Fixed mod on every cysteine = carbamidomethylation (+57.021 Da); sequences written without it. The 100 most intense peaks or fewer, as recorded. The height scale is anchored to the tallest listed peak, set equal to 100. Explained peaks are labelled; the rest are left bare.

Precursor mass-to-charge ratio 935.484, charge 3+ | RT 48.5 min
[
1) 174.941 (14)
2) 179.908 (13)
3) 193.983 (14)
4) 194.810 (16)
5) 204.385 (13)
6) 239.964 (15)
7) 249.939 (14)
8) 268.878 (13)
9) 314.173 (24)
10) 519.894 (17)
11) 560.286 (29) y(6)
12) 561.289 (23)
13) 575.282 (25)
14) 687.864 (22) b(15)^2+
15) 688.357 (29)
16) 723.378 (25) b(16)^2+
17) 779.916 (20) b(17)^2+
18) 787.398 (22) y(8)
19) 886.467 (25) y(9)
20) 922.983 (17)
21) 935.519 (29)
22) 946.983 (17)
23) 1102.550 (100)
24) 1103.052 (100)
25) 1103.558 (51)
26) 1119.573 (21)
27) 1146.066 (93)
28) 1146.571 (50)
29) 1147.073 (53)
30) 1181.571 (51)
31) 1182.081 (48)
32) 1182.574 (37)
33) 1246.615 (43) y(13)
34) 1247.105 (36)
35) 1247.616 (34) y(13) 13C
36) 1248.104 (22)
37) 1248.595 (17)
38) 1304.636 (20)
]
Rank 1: TAHGDGAADLPAALLALGATMVVQGPSGSR
Probability: 0.60
Close rivals: other (0.40)
Observed mass: 2803.430 Da

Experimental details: Taxon: Ferrimicrobium acidiphilum DSM 19497. Sample details: strain: DSM 19497; material: cells. The proteins underwent trypsin digestion. The peptide ions were fragmented by HCD; the mass spectrometer was Orbitrap Fusion.